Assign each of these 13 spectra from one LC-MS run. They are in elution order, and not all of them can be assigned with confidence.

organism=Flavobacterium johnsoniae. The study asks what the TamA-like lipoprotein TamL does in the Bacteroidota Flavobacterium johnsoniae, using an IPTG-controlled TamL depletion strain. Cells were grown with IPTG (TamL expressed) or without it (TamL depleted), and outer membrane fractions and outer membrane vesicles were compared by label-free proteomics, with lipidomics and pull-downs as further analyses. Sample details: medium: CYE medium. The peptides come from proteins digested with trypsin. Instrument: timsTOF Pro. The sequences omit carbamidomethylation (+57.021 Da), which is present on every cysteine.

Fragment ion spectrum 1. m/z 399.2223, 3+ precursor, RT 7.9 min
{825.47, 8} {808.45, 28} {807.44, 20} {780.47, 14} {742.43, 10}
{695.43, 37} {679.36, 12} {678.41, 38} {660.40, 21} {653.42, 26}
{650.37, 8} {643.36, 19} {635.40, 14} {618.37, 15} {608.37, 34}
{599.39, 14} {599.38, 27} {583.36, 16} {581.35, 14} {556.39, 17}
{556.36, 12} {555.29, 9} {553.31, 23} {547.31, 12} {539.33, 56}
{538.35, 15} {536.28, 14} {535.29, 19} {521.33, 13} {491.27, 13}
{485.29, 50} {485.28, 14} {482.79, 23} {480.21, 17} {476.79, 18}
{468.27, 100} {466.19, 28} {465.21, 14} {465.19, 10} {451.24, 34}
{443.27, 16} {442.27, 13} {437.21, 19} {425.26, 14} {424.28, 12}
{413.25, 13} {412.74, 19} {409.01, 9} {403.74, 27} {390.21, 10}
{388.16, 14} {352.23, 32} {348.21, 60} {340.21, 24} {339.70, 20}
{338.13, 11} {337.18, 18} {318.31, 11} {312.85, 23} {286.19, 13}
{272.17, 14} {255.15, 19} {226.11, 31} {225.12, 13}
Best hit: ENKEPIGRPR - 0.99
Order not shown by the fragments: E1-N2, P5-I6, G7-R8, P9-R10
Assignments:
468.27  y4-NH3
348.21  y6++
485.29  y4
678.41  y6-NH3
695.43  y6
403.74  y7-H2O++
807.44  y7-NH3
339.70  y6-NH3++
255.15  y2-NH3
412.74  y7++
476.79  y8++
581.35  y5-NH3
272.17  y2

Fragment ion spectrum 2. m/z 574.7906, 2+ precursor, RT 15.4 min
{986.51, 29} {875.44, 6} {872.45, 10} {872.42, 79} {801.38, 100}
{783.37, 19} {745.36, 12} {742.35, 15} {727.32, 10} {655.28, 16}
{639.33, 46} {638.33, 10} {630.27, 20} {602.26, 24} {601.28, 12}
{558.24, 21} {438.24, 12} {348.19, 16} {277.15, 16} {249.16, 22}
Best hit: YLAYAEGHPK - 0.90
Order not shown by the fragments: Y1-L2, A5-E6, G7-K10
Assignments:
801.38  y7
872.42  y8
249.16  a2
783.37  y7-H2O
348.19  b3
277.15  b2
438.24  y4
638.33  y6

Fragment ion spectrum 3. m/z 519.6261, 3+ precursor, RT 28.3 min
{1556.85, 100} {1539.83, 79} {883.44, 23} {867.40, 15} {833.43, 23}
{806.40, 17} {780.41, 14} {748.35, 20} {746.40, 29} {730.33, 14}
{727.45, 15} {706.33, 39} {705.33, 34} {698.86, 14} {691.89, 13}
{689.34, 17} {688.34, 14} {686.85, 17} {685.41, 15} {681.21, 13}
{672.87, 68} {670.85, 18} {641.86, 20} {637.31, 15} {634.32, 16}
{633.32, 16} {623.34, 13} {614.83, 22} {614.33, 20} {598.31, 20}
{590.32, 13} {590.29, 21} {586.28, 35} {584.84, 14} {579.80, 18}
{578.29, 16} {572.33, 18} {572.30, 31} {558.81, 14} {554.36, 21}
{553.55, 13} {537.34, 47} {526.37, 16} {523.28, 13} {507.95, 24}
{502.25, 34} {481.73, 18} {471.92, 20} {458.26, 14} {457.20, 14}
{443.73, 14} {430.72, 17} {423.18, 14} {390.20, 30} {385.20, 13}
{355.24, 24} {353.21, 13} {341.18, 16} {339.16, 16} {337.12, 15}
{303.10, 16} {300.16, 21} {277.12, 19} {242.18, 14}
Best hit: KAQILQEIKDNEK - 0.90
Order not shown by the fragments: K1-L5, Q6-E7, K9-D10, N11-K13
Assignments:
1556.85  parent
390.20  y3
746.40  y6
554.36  b5
526.37  a5
633.32  y5

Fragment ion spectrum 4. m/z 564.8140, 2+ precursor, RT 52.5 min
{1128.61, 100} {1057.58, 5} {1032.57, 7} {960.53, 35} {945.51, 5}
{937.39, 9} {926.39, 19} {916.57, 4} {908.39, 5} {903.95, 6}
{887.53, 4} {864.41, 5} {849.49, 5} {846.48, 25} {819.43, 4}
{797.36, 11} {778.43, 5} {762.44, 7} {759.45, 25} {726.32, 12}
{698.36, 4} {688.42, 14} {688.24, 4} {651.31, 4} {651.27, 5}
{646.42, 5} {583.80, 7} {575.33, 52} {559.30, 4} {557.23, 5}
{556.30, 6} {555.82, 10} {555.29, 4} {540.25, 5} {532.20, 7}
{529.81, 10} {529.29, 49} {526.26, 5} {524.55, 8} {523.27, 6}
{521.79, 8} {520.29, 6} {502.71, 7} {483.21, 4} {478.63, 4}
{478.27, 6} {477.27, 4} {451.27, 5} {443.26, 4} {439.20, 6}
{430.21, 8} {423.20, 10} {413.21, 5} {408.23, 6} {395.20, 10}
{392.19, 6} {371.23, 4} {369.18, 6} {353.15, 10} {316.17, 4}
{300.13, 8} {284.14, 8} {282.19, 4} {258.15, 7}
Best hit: APNSALVAVMR - 0.99
Order not shown by the fragments: V7-R11
Assignments:
1128.61  parent
575.33  y5
529.29  y10++
960.53  y9
846.48  y8
759.45  y7
688.42  y6
353.15  b4-NH3
423.20  b5-H2O
555.82  parent-H2O++
556.30  parent-NH3++
520.29  y10-H2O++
1057.58  y10
371.23  int SALV

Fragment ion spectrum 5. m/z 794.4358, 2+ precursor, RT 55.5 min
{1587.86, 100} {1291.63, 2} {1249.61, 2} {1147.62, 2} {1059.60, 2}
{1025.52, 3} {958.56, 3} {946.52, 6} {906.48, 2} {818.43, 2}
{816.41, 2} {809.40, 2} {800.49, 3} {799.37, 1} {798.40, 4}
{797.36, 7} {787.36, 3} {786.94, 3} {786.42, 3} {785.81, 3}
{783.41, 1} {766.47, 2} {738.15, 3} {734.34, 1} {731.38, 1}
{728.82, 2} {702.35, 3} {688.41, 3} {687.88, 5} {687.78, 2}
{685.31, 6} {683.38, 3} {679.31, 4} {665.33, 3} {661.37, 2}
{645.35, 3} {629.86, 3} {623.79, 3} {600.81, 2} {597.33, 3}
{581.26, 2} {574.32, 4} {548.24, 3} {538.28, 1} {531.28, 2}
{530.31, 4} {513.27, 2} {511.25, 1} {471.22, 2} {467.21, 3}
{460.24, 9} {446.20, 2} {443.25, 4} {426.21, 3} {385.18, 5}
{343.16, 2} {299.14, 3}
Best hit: VNLDSLSSLKAPTDK - 0.90
Order not shown by the fragments: V1-N2, L3-S5, L9-A11, P12-K15
Assignments:
1587.86  parent
460.24  y4
946.52  y9
687.88  y13++
798.40  b8-H2O
530.31  y10++
816.41  b8
1059.60  y10
511.25  b5-H2O

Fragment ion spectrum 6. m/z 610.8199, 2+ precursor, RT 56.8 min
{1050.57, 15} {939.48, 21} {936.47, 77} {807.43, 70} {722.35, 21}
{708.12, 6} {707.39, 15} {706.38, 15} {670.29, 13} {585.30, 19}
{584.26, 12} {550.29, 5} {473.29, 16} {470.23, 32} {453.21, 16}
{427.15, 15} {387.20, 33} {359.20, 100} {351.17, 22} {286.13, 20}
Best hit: GNLETSFLSPR - 0.90
Order not shown by the fragments: G1-L3, S6-L8, S9-R11
Assignments:
359.20  y3
936.47  y8
807.43  y7
706.38  y6
584.26  b6-H2O

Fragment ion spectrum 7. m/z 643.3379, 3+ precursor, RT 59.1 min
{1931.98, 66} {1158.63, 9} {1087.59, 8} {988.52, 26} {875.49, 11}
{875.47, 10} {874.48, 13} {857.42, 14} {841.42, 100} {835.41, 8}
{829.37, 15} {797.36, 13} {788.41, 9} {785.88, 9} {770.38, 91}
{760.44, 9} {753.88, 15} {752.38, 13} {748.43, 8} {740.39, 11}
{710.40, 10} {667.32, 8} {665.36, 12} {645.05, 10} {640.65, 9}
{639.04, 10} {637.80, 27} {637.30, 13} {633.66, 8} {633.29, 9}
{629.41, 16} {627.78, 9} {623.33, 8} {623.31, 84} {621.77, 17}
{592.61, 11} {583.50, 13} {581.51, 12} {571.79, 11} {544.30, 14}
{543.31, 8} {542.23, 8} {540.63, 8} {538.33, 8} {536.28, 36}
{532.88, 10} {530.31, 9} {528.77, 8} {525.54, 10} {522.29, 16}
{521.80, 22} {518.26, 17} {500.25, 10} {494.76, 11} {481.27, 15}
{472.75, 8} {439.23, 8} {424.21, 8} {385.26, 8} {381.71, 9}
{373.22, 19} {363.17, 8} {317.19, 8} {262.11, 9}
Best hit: IKGNVTFNNVAFSYPTR - 0.99
Order not shown by the fragments: I1-F7, P15-R17
Assignments:
841.42  y7
770.38  y6
623.31  y5
536.28  y4
988.52  b9
373.22  y3
518.26  y4-H2O
544.30  b10++
874.48  b8
752.38  y6-H2O
494.76  b9++
760.44  b7
1158.63  b11
363.17  int TFN
835.41  y15-NH3++
1087.59  b10

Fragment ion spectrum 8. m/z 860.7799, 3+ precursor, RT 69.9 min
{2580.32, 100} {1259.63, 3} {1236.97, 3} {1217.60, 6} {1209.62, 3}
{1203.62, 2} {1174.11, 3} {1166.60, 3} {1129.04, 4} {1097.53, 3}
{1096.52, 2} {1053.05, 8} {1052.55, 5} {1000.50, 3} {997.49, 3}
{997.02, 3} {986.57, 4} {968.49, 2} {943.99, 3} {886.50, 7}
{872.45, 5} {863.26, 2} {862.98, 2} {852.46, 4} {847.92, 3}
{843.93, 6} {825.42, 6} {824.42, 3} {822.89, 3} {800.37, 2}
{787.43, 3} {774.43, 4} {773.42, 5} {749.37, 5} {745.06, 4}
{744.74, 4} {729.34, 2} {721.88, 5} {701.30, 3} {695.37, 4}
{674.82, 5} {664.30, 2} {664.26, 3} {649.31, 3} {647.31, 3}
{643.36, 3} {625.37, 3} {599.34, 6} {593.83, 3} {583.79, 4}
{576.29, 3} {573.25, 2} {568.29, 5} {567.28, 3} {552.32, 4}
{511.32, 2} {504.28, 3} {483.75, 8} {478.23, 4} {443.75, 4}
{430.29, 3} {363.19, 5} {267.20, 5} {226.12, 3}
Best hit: SFDKPVVIVTQAEAEAAEKGFSEK - 0.90
Order not shown by the fragments: S1-K4, P5-V7, V9-A12, A14-E15, G20-F21, S22-E23
Assignments:
2580.32  parent
483.75  y9++
886.50  b8
599.34  b11-NH3++
1217.60  b23++
674.82  y13-H2O++
363.19  y3
773.42  b7
478.23  b4
583.79  y11++
695.37  y6
443.75  b8++
847.92  y16++
567.28  y5
643.36  b12++
824.42  y7

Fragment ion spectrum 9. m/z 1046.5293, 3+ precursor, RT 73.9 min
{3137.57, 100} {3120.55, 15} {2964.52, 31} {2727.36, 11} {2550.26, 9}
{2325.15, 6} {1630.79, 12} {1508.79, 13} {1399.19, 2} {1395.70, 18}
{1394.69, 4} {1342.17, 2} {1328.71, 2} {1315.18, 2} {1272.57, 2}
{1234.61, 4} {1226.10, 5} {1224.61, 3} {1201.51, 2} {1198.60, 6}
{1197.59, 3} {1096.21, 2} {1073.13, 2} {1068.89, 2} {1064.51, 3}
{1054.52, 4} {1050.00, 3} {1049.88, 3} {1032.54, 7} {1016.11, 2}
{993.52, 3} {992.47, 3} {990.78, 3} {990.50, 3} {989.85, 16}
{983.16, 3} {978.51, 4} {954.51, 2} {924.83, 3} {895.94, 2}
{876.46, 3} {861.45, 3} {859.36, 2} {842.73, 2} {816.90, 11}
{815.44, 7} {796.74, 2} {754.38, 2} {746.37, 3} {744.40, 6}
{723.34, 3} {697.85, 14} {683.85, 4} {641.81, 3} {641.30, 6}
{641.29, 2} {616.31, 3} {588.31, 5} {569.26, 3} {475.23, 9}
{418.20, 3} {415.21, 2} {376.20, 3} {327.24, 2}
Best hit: NLLNKDYYEQLLPAGGNAGQYAGVLGDQR - 0.99
Order not shown by the fragments: N1-L3, K5-Y7, Y8-Q10, P13-N17, A18-Q20, D27-R29
Assignments:
3137.57  parent
697.85  b11++
1630.79  y17
475.23  y4
2550.26  b24
815.44  y8
744.40  y7
641.30  b10++
588.31  y5
1226.10  b23++
1234.61  y12
978.51  y9
1394.69  b11
723.34  y15-NH3++
418.20  y3
861.45  b7
1197.59  b22++
754.38  b12++
1399.19  y26++
1342.17  y25++

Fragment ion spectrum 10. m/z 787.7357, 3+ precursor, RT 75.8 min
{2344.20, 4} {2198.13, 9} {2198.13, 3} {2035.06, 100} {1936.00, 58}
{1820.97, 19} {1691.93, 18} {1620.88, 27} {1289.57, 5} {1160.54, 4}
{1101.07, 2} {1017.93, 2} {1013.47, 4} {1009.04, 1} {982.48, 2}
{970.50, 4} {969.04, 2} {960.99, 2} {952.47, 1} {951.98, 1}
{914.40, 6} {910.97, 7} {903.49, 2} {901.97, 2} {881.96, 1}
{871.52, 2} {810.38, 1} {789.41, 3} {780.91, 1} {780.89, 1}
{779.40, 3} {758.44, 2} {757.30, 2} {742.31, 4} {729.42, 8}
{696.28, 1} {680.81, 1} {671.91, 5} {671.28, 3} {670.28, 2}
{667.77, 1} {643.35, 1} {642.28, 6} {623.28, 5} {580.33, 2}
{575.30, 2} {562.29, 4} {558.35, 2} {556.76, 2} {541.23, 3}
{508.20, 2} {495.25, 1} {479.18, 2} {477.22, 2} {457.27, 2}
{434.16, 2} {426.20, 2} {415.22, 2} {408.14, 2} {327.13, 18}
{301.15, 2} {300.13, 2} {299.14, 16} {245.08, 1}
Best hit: YYVDEAYDAIFVRPVNALSR - 0.90
Order not shown by the fragments: A9-R20
Assignments:
2035.06  y18
1936.00  y17
1620.88  y14
1820.97  y16
1691.93  y15
327.13  b2
299.14  a2
729.42  y13++
671.91  y12++
2198.13  y19
541.23  b4
479.18  int DEAY
901.97  y16-H2O++
426.20  b3
1009.04  y18-H2O++
245.08  int DE

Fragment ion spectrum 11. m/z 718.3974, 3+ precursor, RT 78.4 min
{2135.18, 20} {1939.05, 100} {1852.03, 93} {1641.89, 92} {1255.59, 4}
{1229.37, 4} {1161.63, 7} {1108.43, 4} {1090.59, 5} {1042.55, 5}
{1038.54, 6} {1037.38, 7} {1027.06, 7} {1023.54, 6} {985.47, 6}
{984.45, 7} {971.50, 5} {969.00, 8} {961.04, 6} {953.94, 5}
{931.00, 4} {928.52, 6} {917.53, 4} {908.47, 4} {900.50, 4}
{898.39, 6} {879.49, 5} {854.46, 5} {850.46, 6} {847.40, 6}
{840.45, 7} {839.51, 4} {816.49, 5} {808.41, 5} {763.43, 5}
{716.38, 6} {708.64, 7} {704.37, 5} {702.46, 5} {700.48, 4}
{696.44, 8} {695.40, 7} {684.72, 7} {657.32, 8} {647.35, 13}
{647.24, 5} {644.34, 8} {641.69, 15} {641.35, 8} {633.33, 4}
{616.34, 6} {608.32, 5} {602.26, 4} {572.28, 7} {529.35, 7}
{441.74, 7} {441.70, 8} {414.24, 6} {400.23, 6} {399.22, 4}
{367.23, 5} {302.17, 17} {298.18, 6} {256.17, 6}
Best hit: TLSPIPLAEAASWDLEAIKK - 0.90
Order not shown by the fragments: P6-L7, A8-E9, A10-W13, D14-K20
Assignments:
1939.05  y18
1852.03  y17
1641.89  y15
302.17  b3
684.72  y19+++
298.18  int LSP
400.23  y7-NH3++
616.34  y11++
961.04  y18-H2O++
716.38  y13++
816.49  y7
399.22  b4

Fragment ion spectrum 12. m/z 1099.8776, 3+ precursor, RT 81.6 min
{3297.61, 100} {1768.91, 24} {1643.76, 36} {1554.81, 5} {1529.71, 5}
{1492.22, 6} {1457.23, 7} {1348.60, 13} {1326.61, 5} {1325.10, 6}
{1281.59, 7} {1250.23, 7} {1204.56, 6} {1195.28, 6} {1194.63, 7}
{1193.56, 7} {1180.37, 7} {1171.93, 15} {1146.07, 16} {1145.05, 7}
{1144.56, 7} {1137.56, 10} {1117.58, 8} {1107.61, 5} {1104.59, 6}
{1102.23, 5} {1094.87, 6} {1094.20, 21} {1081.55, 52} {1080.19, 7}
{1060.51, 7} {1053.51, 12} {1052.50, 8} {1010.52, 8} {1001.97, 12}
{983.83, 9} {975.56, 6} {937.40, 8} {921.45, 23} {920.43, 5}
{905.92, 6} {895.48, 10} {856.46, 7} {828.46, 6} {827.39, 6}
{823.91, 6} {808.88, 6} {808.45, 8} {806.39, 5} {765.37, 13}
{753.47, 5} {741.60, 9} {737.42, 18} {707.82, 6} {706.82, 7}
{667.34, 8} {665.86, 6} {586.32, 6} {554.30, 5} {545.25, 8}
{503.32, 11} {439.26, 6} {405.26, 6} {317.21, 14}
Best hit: DMNAGSVHTLIM[Oxidation]SGVNPVYTLADSASFVSGLK - 0.60; or DM[Oxidation]NAGSVHTLIMSGVNPVYTLADSASFVSGLK - 0.25
The site of the modification is ambiguous.
Assignments under the best match:
3297.61  parent
1081.55  y11
1643.76  b16
1768.91  y17
1094.20  parent-NH3+++
737.42  y7
317.21  y3
765.37  b15++
1001.97  b19++
503.32  y5
895.48  y9
1010.52  y10
808.45  y8
1052.50  b20++
1194.63  y12
1193.56  b23-NH3++
1144.56  b22++
706.82  b14-H2O++
920.43  b18++
1529.71  b15

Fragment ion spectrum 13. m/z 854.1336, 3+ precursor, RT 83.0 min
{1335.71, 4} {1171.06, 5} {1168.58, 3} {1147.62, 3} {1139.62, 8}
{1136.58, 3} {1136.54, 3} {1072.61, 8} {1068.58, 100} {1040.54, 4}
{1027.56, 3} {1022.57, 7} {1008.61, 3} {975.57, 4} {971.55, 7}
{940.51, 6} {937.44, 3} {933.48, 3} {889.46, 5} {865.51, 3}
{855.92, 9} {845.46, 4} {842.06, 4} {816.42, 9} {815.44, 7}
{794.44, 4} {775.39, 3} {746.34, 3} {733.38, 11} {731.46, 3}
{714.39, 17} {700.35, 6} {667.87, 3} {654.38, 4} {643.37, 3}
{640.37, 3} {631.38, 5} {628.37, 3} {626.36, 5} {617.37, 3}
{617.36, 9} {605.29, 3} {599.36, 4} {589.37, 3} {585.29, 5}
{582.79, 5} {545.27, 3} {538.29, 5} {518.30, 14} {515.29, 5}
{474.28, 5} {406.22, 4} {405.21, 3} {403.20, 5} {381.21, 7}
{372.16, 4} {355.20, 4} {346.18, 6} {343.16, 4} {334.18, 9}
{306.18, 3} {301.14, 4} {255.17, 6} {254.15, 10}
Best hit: GYIAIVLDNIVYSAPGVTSGPIAGGR - 0.90
Order not shown by the fragments: G1-I3, L7-I10, V11-S13, G16-V17, S19-R26
Assignments:
1068.58  y12
714.39  y8
518.30  b5
334.18  b3
1072.61  b10
1139.62  y13
815.44  y9
971.55  y11
355.20  int PGVT
599.36  b6-H2O
589.37  a6
617.37  b6
306.18  a3
405.21  b4